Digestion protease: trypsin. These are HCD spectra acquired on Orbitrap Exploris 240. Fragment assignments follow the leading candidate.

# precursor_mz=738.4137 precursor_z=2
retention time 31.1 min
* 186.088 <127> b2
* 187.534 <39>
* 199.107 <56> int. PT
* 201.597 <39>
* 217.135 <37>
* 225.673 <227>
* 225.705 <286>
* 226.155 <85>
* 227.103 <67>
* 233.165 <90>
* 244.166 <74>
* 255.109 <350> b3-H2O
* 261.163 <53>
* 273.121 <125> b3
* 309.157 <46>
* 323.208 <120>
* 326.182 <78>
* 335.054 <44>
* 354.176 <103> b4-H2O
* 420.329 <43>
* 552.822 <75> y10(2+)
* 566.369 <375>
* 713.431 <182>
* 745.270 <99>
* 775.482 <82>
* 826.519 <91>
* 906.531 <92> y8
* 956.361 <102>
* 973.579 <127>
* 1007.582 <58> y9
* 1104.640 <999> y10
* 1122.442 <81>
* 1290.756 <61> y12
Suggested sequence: GQSVPTFAVTSLLR
How sure: probable, 90%
Monoisotopic mass: 1474.8144 Da; Share of listed intensity explained: 45%; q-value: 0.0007; Specificity: one end was not made by the enzyme